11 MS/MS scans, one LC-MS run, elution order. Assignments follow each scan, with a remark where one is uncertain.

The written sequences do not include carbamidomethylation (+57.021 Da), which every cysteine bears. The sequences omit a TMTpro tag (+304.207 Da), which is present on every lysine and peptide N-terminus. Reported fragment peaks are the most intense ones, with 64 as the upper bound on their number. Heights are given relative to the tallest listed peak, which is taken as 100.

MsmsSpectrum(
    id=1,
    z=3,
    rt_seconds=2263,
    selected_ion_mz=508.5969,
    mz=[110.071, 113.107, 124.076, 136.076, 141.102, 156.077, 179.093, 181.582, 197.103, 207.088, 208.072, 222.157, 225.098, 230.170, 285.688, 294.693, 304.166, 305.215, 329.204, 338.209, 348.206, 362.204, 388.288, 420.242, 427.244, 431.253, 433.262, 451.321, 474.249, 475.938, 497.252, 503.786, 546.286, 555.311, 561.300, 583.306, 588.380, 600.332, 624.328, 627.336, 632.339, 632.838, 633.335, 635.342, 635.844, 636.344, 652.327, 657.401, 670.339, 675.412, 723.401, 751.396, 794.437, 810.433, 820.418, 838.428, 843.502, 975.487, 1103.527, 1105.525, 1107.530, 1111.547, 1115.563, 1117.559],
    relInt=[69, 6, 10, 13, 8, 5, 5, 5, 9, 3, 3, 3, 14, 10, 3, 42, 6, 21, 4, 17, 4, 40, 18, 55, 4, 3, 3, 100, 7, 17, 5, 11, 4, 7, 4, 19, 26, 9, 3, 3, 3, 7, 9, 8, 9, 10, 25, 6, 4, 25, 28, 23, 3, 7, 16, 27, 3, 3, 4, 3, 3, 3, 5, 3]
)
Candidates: {"DYS[+79.9663]VSHK": "high"}
Order not fixed by the main ion series: S3-V4
Annotation: {"y1": 451.321, "y2": 588.380, "y2 2+": 294.693, "y3": 675.412, "y3 2+": 338.209, "b1": 420.242, "b2": 583.306, "y3-H2O": 657.401, "y3-H2O 2+": 329.204, "y5-H3PO4": 843.502, "y6-H3PO4 2+": 503.786, "b3-H3PO4": 652.327, "b4-H3PO4": 751.396, "b5-H3PO4": 838.428, "b6-H3PO4": 975.487, "a2": 555.311, "precursor-H3PO4 3+": 475.938, "SH-CO internal": 197.103, "SH-H2O internal": 207.088, "SH internal": 225.098, "imm(H)": 110.071, "imm(Y)": 136.076, "intact tag": 305.215}

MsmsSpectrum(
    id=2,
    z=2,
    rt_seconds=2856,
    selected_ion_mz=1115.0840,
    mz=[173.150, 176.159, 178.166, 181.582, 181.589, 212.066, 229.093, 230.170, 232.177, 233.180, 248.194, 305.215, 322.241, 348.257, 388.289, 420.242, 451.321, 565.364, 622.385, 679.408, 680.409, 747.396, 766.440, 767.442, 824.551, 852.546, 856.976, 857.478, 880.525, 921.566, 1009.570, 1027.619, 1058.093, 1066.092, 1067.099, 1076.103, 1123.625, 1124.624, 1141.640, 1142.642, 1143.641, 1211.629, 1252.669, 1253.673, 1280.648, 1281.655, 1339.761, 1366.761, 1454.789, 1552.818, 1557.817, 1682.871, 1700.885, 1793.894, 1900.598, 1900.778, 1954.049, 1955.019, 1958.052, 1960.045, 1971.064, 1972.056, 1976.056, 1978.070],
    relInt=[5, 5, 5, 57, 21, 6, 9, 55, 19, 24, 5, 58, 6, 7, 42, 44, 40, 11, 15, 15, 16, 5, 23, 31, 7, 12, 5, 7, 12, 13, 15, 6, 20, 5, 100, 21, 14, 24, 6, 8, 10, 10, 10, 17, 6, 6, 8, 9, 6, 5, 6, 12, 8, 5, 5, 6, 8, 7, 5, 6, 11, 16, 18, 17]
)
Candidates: {"DKS[+79.9663]SDEISGGNK": "low", "DKSS[+79.9663]DEISGGNK": "very low"}
Localization is not certain.
Annotation for the leading candidate: {"y1": 451.321, "y2": 565.364, "y3": 622.385, "y4": 679.408, "y5": 766.440, "b1": 420.242, "b2": 852.546, "b3-H3PO4": 921.566, "b5-H3PO4": 1123.625, "b6-H3PO4": 1252.669, "a2": 824.551, "precursor-H3PO4 2+": 1066.092, "GGN internal": 229.093, "intact tag": 305.215}

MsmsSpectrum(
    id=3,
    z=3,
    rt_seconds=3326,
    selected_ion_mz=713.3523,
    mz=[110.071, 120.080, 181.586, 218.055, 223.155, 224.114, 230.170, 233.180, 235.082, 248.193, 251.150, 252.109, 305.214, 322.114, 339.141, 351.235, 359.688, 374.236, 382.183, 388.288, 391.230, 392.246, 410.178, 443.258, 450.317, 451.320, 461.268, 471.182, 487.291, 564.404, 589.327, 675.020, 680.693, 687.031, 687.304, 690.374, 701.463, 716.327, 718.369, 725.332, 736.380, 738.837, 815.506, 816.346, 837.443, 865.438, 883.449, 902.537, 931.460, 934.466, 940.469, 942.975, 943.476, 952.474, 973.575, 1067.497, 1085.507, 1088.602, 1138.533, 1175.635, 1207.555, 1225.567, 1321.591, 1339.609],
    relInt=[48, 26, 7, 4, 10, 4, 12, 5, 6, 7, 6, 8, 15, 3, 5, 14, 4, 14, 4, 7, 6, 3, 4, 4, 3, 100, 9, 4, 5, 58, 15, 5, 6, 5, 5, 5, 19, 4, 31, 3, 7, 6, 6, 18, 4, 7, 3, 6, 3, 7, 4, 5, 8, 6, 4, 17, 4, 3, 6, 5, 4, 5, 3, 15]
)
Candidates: {"SS[+79.9663]QEFSDASNHIK": "low", "S[+79.9663]SQEFSDASNHIK": "low"}
Localization is not certain.
Annotation for the leading candidate: {"y1": 451.320, "y2": 564.404, "y3": 701.463, "y3 2+": 351.235, "y4": 815.506, "y5": 902.537, "y6": 973.575, "y6 2+": 487.291, "y7": 1088.602, "y8": 1175.635, "b1": 392.246, "b3": 687.304, "b4": 816.346, "y5-NH3 2+": 443.258, "b2-H3PO4": 461.268, "b3-H3PO4": 589.327, "b4-H3PO4": 718.369, "b5-H3PO4": 865.438, "b6-H3PO4": 952.474, "b7-H3PO4": 1067.497, "b8-H3PO4": 1138.533, "b9-H3PO4": 1225.567, "b10-H3PO4": 1339.609, "b11-H3PO4 2+": 738.837, "precursor-H3PO4 3+": 680.693, "HI-CO internal": 223.155, "NH-CO internal": 224.114, "HI internal": 251.150, "NH internal": 252.109, "SNH internal": 339.141, "ASNH internal": 410.178, "imm(H)": 110.071, "imm(F)": 120.080, "intact tag": 305.214}

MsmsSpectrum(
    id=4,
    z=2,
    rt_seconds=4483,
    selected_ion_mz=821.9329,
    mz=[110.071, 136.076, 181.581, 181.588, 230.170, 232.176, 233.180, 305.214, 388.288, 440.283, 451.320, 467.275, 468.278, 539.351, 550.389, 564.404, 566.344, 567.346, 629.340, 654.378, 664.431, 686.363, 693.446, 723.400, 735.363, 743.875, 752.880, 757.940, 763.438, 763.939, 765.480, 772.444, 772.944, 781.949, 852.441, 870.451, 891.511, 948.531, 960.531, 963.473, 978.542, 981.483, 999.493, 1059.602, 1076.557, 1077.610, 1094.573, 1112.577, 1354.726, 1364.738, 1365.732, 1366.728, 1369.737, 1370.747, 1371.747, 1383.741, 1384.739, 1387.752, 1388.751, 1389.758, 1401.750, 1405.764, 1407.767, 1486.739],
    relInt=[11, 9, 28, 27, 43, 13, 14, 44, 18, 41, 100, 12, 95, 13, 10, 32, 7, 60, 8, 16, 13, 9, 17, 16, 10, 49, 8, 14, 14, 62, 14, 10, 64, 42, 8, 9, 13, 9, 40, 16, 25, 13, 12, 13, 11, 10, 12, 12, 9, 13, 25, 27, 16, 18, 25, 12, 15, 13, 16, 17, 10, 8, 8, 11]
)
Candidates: {"YVSS[+79.9663]EELK": "very high"}
Order not fixed by the main ion series: S4-E5
Annotation: {"y1": 451.320, "y2": 564.404, "y3": 693.446, "b1": 468.278, "b2": 567.346, "b3": 654.378, "y5-H3PO4": 891.511, "y6-H3PO4": 978.542, "y7-H3PO4": 1077.610, "b4-H3PO4": 723.400, "b5-H3PO4": 852.441, "b6-H3PO4": 981.483, "b7-H3PO4": 1094.573, "a1": 440.283, "a2": 539.351, "precursor-H3PO4 2+": 772.944, "imm(Y)": 136.076, "intact tag": 305.214}

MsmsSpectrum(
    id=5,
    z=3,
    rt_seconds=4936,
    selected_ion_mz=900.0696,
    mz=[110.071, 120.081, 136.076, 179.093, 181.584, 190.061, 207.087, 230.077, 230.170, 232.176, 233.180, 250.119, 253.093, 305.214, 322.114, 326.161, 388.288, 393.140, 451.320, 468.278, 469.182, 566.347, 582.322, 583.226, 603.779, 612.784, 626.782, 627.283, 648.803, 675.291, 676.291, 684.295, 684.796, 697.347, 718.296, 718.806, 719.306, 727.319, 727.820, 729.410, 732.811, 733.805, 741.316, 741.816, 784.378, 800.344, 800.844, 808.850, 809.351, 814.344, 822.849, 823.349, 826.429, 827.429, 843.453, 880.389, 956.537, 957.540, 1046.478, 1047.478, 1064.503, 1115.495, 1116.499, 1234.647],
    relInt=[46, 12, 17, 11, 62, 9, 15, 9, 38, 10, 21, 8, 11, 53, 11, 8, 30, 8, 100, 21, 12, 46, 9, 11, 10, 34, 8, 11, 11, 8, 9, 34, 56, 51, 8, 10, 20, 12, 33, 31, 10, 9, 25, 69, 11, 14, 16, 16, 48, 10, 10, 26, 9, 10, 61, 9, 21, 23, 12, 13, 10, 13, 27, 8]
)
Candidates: {"YNDSDFS[+79.9663]HDNYINYDK": "high"}
Order not fixed by the main ion series: D5-F6, S7-Y11
Annotation: {"y1": 451.320, "y2": 566.347, "y3": 729.410, "y4": 843.453, "y5": 956.537, "b1": 468.278, "b2": 582.322, "b3": 697.347, "b4": 784.378, "b6": 1046.478, "y4-NH3": 826.429, "b7-H3PO4": 1115.495, "b8-H3PO4 2+": 626.782, "b9-H3PO4 2+": 684.295, "b10-H3PO4 2+": 741.316, "b11-H3PO4 2+": 822.849, "DNY internal": 393.140, "imm(H)": 110.071, "imm(F)": 120.081, "imm(Y)": 136.076, "intact tag": 305.214, "b8-H3PO4 2+ 13C": 627.283, "b9-H3PO4 2+ 13C": 684.796, "y5 13C": 957.540, "b6 13C": 1047.478}

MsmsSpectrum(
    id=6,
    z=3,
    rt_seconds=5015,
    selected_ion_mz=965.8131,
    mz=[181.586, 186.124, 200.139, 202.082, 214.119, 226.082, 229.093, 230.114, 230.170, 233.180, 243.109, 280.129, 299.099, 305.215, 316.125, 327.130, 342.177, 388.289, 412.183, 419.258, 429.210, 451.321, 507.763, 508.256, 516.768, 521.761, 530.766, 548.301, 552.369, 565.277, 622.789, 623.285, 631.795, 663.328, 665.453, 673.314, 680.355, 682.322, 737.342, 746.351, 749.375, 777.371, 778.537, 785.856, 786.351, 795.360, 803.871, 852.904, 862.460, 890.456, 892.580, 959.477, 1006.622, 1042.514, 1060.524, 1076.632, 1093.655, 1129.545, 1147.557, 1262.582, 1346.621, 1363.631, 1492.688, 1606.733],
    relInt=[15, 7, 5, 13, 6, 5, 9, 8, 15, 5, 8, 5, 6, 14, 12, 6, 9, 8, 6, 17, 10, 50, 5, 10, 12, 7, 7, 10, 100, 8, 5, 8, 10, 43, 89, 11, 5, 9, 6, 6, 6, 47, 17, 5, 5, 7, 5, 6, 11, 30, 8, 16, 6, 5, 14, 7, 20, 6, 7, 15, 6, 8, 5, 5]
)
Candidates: {"NEDNIS[+79.9663]TSDTQNVSNNIITK": "high", "NEDNIST[+79.9663]SDTQNVSNNIITK": "very low"}
Localization is not certain.
Order not fixed by the main ion series: S6-V13
Annotation for the leading candidate: {"y1": 451.321, "y2": 552.369, "y3": 665.453, "y4": 778.537, "y5": 892.580, "y6": 1006.622, "y7": 1093.655, "b1": 419.258, "b2": 548.301, "b3": 663.328, "b4": 777.371, "b5": 890.456, "y7-NH3": 1076.632, "b6-H3PO4": 959.477, "b7-H3PO4": 1060.524, "b8-H3PO4": 1147.557, "b9-H3PO4": 1262.582, "b10-H3PO4": 1363.631, "a4": 749.375, "a5": 862.460, "NV-CO internal": 186.124, "SN internal": 202.082, "NV internal": 214.119, "NN internal": 229.093, "TQ internal": 230.114, "QN internal": 243.109, "SNN internal": 316.125, "QNV internal": 342.177, "QNVS internal": 429.210, "intact tag": 305.215}

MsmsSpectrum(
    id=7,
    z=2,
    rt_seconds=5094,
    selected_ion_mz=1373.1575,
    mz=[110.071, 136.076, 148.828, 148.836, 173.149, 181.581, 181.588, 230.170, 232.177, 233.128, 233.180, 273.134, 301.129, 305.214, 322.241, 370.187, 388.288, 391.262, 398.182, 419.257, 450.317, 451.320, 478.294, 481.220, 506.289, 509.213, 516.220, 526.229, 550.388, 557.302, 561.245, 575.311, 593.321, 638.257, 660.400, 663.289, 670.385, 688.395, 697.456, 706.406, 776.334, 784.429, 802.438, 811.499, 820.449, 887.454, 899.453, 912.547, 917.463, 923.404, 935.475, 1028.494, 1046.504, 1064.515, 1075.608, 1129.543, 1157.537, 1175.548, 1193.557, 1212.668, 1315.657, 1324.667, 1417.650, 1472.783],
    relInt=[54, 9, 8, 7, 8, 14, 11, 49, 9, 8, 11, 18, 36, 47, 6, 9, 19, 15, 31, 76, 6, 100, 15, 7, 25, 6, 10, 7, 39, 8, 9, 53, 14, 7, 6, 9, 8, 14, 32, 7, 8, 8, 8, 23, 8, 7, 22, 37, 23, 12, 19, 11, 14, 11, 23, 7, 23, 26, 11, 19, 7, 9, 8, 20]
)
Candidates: {"NSSINDEEPY[+79.9663]HYTNFVK": "moderate", "NSS[+79.9663]INDEEPYHYTNFVK": "very low"}
Localization is not certain.
Annotation for the leading candidate: {"y1": 451.320, "y2": 550.388, "y3": 697.456, "y4": 811.499, "y5": 912.547, "y6": 1075.608, "y7": 1212.668, "b1": 419.257, "b2": 506.289, "b3": 593.321, "b4": 706.406, "b5": 820.449, "b6": 935.475, "b7": 1064.515, "b8": 1193.557, "b3-H2O": 575.311, "b4-H2O": 688.395, "b5-H2O": 802.438, "b6-H2O": 917.463, "b7-H2O": 1046.504, "b8-H2O": 1175.548, "a1": 391.262, "a2": 478.294, "HY-CO internal": 273.134, "HY internal": 301.129, "HYTN internal": 516.220, "YTNF internal": 526.229, "imm(H)": 110.071, "imm(Y)": 136.076, "intact tag": 305.214}

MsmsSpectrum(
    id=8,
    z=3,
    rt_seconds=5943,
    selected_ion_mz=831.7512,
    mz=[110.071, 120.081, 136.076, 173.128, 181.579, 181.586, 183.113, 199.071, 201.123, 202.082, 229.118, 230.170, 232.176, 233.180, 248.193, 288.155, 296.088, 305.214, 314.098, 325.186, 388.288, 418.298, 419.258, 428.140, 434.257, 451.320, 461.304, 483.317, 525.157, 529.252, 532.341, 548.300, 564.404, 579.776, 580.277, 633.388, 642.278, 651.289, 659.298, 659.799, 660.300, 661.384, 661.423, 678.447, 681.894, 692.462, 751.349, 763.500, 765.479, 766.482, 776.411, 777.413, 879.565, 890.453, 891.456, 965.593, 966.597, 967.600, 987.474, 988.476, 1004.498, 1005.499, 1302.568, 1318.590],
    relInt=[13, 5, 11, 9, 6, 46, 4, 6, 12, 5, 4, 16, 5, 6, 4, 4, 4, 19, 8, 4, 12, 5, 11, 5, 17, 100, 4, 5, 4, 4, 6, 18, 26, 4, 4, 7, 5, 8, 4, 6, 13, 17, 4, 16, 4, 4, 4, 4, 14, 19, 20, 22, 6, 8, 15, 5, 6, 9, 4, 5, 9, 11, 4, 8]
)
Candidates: {"ENLDNNS[+79.9663]EDISLSNIK": "very high"}
Order not fixed by the main ion series: S7-I10, S11-L12
Annotation: {"y1": 451.320, "y2": 564.404, "y3": 678.447, "y4": 765.479, "y6": 965.593, "b1": 434.257, "b2": 548.300, "b3": 661.384, "b4": 776.411, "b5": 890.453, "b6": 1004.498, "y3-NH3": 661.423, "b6-NH3": 987.474, "a3": 633.388, "SLS internal": 288.155, "S[+79.9663]EDI internal": 525.157, "intact tag": 305.214, "y6 13C": 966.597, "b6 13C": 1005.499}

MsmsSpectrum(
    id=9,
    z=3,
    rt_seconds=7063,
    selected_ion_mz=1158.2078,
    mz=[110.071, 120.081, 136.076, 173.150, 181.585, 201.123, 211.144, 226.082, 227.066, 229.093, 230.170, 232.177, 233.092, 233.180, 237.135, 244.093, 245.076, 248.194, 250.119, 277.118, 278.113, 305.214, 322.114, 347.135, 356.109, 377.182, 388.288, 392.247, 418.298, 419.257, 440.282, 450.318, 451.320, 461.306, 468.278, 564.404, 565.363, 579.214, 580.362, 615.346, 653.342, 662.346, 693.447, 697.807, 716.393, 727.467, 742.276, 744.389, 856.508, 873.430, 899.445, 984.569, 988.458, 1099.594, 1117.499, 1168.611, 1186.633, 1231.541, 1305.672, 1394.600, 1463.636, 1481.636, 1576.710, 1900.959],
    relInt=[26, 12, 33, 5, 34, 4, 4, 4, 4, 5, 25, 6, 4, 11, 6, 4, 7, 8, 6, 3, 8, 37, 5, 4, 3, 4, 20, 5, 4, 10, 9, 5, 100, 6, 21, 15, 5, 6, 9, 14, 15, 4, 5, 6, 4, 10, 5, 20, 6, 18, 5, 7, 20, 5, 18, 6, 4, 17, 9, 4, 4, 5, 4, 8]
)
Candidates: {"YFEEDENYSLVNYVHS[+79.9663]DQEYIK": "moderate", "YFEEDENYSLVNY[+79.9663]VHSDQEYIK": "very low"}
Localization is not certain.
Annotation for the leading candidate: {"y1": 451.320, "y2": 564.404, "y3": 727.467, "y4": 856.508, "y5": 984.569, "y6": 1099.594, "b1": 468.278, "b2": 615.346, "b3": 744.389, "b4": 873.430, "b5": 988.458, "b6": 1117.499, "b7": 1231.541, "b8": 1394.600, "b9": 1481.636, "y7-H3PO4": 1168.611, "y8-H3PO4": 1305.672, "y8-H3PO4 2+": 653.342, "b9-H2O": 1463.636, "b10-H2O": 1576.710, "a1": 440.282, "a3": 716.393, "SL internal": 201.123, "EN-H2O internal": 226.082, "ED-H2O internal": 227.066, "VH internal": 237.135, "EN internal": 244.093, "ED internal": 245.076, "NY-CO internal": 250.119, "FE internal": 277.118, "NY internal": 278.113, "VNY internal": 377.182, "imm(H)": 110.071, "imm(F)": 120.081, "imm(Y)": 136.076, "intact tag": 305.214}

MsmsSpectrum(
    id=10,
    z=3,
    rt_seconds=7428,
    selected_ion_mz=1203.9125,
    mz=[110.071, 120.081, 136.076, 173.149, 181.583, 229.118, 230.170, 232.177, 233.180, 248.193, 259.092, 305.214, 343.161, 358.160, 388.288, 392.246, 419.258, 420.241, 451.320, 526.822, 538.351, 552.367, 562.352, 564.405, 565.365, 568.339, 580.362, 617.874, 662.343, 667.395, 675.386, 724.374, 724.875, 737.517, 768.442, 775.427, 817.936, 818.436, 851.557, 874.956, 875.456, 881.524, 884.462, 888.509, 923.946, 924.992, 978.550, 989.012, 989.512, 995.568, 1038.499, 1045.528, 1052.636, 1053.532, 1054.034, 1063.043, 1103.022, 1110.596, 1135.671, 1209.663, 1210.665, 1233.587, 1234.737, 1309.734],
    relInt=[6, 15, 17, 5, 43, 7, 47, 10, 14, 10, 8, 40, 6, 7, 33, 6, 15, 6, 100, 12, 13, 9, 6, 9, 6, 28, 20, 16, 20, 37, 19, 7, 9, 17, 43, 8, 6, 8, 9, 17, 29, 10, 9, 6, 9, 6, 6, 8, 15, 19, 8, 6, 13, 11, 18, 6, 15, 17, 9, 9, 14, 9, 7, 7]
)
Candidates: {"KNSNT[+79.9663]VDSS[+79.9663]ENVEEVVDNLTSEK": "low", "KNSNT[+79.9663]VDS[+79.9663]SENVEEVVDNLTSEK": "low"}
Localization is not certain.
Annotation for the leading candidate: {"y1": 451.320, "y2": 580.362, "y3": 667.395, "y4": 768.442, "y5": 881.524, "y6": 995.568, "y7": 1110.596, "y8": 1209.663, "b1": 737.517, "b2": 851.557, "b4": 1052.636, "b4 2+": 526.822, "b7 2+": 724.374, "y2-H2O": 562.352, "y6-NH3": 978.550, "b5-H3PO4": 1135.671, "b5-H3PO4 2+": 568.339, "b6-H3PO4": 1234.737, "b6-H3PO4 2+": 617.874, "b7-H3PO4 2+": 675.386, "b11-H3PO4 2+": 923.946, "VE internal": 229.118, "EE internal": 259.092, "ENV internal": 343.161, "VEE internal": 358.160, "intact tag": 305.214, "b7 2+ 13C": 724.875}

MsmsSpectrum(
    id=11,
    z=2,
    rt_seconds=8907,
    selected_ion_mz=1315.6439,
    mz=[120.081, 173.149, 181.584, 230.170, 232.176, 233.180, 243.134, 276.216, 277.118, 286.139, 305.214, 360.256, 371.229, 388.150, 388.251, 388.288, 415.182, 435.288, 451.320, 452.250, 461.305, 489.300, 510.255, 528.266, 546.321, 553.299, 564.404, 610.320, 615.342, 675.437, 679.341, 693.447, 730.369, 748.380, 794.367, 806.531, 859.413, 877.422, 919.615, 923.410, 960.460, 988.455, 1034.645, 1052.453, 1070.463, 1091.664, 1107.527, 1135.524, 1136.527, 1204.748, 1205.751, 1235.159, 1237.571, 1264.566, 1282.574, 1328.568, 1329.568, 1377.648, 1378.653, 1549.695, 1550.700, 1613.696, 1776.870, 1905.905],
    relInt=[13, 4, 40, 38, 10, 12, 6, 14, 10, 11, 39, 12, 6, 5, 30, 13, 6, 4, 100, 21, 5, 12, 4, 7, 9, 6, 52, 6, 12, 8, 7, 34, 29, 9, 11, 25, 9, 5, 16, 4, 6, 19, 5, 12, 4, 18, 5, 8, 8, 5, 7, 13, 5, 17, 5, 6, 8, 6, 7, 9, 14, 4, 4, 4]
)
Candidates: {"M[+15.9949]TGS[+79.9663]DEEFEIGDILEIK": "very high"}
Order not fixed by the main ion series: S4-E9
Annotation: {"y1": 451.320, "y2": 564.404, "y3": 693.447, "y4": 806.531, "y5": 919.615, "y6": 1034.645, "y7": 1091.664, "y8": 1204.748, "b1": 452.250, "b2": 553.299, "b3": 610.320, "y3-H2O": 675.437, "b2-CH4SO": 489.300, "b3-CH4SO": 546.321, "b4-H3PO4": 679.341, "b5-H3PO4": 794.367, "b6-H3PO4": 923.410, "b7-H3PO4": 1052.453, "b9-H3PO4": 1328.568, "b12-H3PO4": 1613.696, "EI internal": 243.134, "EF internal": 277.118, "IGD internal": 286.139, "EIGD internal": 415.182, "imm(F)": 120.081, "intact tag": 305.214, "y8 13C": 1205.751, "b9-H3PO4 13C": 1329.568}

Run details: Sample from Plasmodium falciparum 3D7. Experimental condition: strain: 3D7; material: schizonts; treatment: compound 2 for 2 h then washout for 15 min; extract: phosphopeptides (SMOAC TiO2 and Fe-NTA), high pH reversed-phase fraction; tmt mix: PKG-GFP control, pkg T695A and pkg T695E lines (rapamycin treated), 3 biological x 2 technical replicates; fraction: 4. For digestion, trypsin was used. Mass spectrometer Orbitrap Eclipse, fragmentation HCD.